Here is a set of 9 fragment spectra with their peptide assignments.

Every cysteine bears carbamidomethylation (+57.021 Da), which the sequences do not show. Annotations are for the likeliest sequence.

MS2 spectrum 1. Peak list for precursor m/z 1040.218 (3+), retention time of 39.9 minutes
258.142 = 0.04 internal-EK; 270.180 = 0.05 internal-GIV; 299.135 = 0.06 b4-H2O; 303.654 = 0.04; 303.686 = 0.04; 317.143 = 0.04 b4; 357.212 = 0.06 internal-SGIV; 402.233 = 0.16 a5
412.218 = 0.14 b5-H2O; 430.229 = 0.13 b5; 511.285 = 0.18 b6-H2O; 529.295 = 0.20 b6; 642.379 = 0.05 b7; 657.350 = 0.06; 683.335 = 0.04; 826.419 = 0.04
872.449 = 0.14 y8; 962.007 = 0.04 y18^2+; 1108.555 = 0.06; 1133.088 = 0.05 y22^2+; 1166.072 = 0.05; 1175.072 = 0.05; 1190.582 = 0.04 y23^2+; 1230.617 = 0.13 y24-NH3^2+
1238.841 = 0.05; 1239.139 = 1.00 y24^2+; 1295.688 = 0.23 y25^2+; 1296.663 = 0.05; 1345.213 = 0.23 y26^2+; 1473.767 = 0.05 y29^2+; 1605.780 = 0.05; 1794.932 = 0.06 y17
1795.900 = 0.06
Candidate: TASGIVIPDAAAEKPDQGEVLAIGPGKRDDK (90%)
Calculated monoisotopic mass: 3117.6306 Da | Order taken from the database: T1-A2, S3-G4, A10-E13, P15-I23, G24-K31

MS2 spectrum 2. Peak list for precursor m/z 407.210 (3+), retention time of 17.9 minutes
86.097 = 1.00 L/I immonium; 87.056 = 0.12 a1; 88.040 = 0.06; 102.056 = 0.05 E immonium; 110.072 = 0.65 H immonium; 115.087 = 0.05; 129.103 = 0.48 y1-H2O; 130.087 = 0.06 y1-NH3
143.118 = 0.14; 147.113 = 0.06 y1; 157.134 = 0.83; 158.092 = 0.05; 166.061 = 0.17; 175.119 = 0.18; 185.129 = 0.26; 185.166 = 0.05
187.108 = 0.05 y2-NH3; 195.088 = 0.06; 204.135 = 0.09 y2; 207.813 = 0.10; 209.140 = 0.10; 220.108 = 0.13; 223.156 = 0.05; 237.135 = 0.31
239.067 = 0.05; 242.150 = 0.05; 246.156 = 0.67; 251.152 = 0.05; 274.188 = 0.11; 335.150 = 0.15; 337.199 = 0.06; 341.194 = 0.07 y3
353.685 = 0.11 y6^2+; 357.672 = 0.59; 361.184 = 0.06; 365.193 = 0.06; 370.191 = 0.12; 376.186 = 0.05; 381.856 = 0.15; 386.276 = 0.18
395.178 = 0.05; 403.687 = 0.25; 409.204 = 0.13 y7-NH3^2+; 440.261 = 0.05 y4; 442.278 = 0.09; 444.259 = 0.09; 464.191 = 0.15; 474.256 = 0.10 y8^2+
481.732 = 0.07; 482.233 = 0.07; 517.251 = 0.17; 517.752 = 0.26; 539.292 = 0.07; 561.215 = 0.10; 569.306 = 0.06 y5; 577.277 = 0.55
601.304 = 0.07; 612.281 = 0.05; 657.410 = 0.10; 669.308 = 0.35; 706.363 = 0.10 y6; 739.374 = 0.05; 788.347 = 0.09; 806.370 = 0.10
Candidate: NGTLQHEVHGK (99%)
Calculated monoisotopic mass: 1218.6105 Da | Order taken from the database: N1-T3, L4-Q5
Another precursor seems to contribute: ALAGVHGNHDAR (3+), giving y1 175.119, b2 185.129, y2 246.156, y3 361.184, y5 612.281, y6 669.308, y7 806.370

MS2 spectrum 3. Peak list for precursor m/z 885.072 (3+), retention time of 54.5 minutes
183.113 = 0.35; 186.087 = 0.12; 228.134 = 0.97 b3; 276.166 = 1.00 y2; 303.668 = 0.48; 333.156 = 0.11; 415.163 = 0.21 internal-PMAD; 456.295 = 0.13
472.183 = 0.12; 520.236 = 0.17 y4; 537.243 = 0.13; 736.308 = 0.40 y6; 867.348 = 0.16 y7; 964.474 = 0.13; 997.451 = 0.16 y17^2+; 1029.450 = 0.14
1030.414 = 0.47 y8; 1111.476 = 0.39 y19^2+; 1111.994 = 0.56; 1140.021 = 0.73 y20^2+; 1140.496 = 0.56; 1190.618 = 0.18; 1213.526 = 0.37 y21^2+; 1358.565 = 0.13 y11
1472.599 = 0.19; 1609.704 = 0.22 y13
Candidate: GAVFGPMADVVHNSLQYMTDEDTR (90%)
Calculated monoisotopic mass: 2652.1948 Da | Order taken from the database: G1-V3, P6-M7, A8-V11, H12-N13, S14-Q16, T19-D20, E21-D22, T23-R24

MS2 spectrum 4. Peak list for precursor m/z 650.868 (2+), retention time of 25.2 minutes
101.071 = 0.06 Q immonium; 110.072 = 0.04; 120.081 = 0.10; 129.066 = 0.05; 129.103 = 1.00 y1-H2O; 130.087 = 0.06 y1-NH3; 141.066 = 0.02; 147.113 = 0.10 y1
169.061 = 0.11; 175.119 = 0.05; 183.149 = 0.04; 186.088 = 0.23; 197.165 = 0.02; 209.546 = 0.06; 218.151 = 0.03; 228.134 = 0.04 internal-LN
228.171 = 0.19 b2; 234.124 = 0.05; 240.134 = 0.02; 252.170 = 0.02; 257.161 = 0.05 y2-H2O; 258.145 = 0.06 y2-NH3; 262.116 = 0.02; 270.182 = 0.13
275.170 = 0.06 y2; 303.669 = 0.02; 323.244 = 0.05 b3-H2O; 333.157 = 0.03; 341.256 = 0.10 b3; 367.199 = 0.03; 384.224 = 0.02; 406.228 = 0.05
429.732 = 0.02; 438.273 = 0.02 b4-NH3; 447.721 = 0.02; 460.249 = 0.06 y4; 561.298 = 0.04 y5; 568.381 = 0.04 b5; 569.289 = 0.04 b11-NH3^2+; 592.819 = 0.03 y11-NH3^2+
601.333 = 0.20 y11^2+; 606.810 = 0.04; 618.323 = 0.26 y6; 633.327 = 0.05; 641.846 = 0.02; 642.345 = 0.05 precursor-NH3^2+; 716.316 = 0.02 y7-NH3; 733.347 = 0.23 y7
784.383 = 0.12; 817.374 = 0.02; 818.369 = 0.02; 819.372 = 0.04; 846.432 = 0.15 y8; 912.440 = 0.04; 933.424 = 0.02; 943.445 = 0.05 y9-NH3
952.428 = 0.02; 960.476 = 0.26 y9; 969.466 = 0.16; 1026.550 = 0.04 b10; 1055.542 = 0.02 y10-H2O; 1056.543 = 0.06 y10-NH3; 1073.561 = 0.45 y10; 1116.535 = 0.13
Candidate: VKLNLDGTGQQK (99%)
Calculated monoisotopic mass: 1299.7147 Da | Order taken from the database: G9-Q10
Another precursor seems to contribute: GQFGQTNYSTAK (2+), giving b2 186.088, y2 218.151, b3 333.157, y4 406.228, y7 784.383, y8 912.440, y9 969.466, y10 1116.535

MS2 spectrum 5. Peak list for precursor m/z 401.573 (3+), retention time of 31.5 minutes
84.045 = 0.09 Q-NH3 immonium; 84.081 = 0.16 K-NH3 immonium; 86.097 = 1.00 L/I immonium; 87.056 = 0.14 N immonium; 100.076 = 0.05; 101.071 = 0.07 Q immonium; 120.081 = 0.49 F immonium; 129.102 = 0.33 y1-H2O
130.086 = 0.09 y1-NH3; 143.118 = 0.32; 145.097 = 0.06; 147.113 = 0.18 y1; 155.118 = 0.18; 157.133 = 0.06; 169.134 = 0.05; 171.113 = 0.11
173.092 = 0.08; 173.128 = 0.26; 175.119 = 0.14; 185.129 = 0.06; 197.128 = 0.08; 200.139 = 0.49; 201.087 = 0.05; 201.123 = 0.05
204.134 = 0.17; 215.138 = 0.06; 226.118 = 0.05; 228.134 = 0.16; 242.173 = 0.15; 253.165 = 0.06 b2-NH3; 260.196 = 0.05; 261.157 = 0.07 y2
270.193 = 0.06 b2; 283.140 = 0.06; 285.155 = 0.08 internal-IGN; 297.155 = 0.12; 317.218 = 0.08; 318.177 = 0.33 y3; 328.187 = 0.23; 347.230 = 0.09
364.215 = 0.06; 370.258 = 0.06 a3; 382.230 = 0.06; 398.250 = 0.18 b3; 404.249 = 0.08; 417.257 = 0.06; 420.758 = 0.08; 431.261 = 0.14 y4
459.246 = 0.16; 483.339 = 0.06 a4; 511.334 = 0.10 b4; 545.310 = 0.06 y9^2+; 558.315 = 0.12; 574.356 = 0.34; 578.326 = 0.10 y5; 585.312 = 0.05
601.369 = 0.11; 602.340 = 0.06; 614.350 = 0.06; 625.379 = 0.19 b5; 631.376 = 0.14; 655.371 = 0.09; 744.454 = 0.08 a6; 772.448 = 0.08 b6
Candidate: IRQINFIGNK (99%)
Calculated monoisotopic mass: 1201.6931 Da | Order taken from the database: none

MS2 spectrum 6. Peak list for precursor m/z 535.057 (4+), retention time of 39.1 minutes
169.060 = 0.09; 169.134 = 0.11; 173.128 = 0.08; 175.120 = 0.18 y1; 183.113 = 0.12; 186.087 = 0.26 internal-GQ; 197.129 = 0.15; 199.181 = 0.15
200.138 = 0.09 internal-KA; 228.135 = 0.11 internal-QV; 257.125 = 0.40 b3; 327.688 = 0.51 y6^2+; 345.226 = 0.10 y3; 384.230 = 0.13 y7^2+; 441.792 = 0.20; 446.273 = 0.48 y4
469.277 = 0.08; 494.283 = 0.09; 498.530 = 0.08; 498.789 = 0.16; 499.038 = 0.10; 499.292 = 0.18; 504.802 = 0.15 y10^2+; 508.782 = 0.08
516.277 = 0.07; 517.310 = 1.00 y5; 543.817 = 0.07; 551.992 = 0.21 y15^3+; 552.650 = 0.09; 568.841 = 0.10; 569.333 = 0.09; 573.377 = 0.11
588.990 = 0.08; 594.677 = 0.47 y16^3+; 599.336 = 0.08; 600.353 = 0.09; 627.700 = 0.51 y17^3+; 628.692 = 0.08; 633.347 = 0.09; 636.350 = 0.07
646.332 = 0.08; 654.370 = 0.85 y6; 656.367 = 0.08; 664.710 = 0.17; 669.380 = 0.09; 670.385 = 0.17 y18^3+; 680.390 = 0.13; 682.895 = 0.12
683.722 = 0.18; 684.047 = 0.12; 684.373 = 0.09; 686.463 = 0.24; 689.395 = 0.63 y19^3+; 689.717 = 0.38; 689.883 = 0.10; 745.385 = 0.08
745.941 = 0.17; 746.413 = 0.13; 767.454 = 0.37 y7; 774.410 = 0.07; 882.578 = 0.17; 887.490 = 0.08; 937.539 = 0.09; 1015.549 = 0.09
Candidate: AGQVQFRVDKAGIIHATIGR (99%)
Calculated monoisotopic mass: 2136.1916 Da | Order taken from the database: F6-K10, A11-I13, I18-G19

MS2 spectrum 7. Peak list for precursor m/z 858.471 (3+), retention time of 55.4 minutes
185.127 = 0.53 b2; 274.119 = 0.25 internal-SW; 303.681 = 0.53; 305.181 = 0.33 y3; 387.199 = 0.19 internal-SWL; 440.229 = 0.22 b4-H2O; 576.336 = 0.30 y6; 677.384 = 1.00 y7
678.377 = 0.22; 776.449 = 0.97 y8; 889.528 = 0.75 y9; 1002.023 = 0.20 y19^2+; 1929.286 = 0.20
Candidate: LASWLSLEKALDNNELVTGTITGK (90%)
Calculated monoisotopic mass: 2572.3748 Da | Order taken from the database: L1-A2, S3-L5, S6-E15, G19-I21, T22-K24

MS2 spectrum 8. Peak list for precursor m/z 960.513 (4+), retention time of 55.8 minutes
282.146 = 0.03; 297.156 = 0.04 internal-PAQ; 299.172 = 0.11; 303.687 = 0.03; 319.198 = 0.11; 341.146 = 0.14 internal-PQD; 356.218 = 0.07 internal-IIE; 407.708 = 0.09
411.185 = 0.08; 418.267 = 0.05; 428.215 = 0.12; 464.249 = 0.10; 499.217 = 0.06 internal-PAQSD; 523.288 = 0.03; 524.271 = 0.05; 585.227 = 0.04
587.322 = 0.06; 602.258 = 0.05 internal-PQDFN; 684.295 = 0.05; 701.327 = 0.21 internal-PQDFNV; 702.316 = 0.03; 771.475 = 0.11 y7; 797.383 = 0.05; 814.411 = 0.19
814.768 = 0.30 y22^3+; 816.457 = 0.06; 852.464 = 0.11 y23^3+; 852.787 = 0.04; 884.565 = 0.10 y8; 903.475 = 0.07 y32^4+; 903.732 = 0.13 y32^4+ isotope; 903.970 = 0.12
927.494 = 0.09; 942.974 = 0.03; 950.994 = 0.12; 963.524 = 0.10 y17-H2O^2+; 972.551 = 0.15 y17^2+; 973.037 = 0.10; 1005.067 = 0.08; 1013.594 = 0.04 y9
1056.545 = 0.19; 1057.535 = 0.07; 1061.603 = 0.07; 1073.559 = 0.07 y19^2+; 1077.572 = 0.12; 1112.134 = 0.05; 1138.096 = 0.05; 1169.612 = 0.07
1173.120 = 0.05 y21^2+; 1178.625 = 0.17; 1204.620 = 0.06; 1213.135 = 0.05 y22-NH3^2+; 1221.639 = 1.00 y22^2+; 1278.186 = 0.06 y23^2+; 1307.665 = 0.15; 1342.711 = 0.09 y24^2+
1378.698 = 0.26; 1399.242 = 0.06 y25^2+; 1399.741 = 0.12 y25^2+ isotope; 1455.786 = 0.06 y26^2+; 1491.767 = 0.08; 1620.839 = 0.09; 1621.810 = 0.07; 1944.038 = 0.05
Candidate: DLPQDFNVIIEIPAQSDPVKYEADKELGLLVVDR (90%)
Calculated monoisotopic mass: 3838.0040 Da | Order taken from the database: D1-L2, P3-V8, A14-Q15, S16-D17, P18-K25, G28-R34

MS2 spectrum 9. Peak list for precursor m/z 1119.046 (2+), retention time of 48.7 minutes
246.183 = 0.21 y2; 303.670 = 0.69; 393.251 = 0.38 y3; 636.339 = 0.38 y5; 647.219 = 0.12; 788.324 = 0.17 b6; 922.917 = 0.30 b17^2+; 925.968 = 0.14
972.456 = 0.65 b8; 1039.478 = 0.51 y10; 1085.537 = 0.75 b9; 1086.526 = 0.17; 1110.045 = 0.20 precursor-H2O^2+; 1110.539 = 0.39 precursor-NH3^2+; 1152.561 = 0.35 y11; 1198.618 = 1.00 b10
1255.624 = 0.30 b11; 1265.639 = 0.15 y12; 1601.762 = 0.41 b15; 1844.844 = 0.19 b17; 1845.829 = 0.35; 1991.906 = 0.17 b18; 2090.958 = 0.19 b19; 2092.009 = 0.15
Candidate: [-17.0265]-QFEERDAILLGGSSDNEFVK (90%)
Calculated monoisotopic mass: 2236.0648 Da | Order taken from the database: Q1-D6, A7-I8, G12-D15, N16-E17

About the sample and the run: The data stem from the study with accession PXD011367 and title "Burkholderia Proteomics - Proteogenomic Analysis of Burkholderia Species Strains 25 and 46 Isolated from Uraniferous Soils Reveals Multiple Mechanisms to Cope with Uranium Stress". Taxonomy: Burkholderia sp. H5.7(2011). Sample conditions: strain: SRS-46; genome: SAMN08567954; material: cells; treatment: uranyl nitrate; dose: 1000 µM uranium; time: 1 day; medium: 4 M medium with 0.04% yeast extract. The peptides result from digestion with trypsin. MS/MS acquired on Q Exactive.